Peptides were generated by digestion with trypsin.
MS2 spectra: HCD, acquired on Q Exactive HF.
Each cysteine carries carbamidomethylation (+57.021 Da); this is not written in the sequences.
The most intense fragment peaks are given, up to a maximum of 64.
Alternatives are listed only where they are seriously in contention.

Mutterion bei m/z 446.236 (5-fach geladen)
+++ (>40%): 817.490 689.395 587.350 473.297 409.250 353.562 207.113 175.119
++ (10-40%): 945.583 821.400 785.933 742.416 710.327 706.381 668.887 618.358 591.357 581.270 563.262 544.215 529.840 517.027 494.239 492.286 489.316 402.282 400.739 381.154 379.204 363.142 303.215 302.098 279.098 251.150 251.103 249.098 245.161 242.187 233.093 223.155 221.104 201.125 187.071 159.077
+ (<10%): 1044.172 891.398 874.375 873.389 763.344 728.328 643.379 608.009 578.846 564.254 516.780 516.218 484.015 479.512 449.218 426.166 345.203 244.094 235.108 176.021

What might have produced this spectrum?
YDQHLSFYDLKKAESVKR (near certain)

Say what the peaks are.
689.40 y(6), 817.49 y(7), 207.11 internal-SF-CO, 353.56 y(9)+++, 409.25 y(7)++, 473.30 y(8)++, 175.12 y(1), 587.35 y(10)++, 668.89 y(11)++, 381.15 internal-DQH, 489.32 y(4), 618.36 y(5), 303.22 y(2), 529.84 y(9)++, 251.15 internal-HL, 279.10 b(2), 494.24 internal-DQHL, 785.93 y(13)++, 245.16 y(4)++, 400.74 y(7)-NH3++, 223.16 internal-HL-CO, 251.10 a(2), 945.58 y(8), 544.22 b(4), 742.42 y(12)++, 402.28 y(3), 242.19 internal-LK, 201.13 internal-LS, 244.09 internal-DQ, 235.11 internal-SF, 874.38 b(7)-NH3, 891.40 b(7), 578.85 y(10)-NH3++, 873.39 b(7)-H2O, 345.20 y(6)++, 516.22 a(4), 426.17 internal-FYD

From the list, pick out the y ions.
y1, y2, y3, y4, y5, y6, y7, y8, y9, y10, y11, y12 and y13.